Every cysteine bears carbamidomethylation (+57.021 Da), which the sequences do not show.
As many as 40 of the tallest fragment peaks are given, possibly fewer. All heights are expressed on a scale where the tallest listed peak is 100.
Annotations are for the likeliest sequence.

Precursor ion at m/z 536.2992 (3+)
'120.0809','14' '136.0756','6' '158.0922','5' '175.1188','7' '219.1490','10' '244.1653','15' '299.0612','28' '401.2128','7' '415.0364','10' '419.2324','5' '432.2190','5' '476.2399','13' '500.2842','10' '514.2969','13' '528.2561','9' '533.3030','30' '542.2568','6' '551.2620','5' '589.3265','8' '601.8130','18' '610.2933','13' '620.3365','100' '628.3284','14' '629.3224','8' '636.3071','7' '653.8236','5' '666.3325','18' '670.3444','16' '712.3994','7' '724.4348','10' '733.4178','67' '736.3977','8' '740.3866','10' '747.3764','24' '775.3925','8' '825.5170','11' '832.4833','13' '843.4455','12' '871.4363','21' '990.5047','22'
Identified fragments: immonium F at 120.0809; y1-NH3+ at 158.0922; y1+ at 175.1188; a2+ at 219.1490; b4-H2O+ at 401.2128; b4+ at 419.2324; b5-H2O+ at 500.2842; y5+ at 533.3030; y6+ at 620.3365; b6-H2O+ at 629.3224; y7+ at 733.4178; b7+ at 775.3925; y8+ at 832.4833
Putative IDs:
* FVATVEQVLSGSTLR | 0.90
Calculated monoisotopic mass: 1605.8726 Da
Error: +2.0 ppm
Intensity explained: 46%
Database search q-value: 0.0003
Order taken from the database: F1-T4, V5-Q7, G11-L14

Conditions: The sample under study is from Polytomella sp. SAG 198.80. Total cell proteins stacked in 12% SDS-PAGE, in-gel trypsin digestion; nanoLC-MS/MS on Ultimate 3000 RSLCnano with C18 column (80 min gradient) and Q Exactive HF; label-free MS1 quantification. Protein digestion was performed with trypsin. The measurements were made on Q Exactive HF.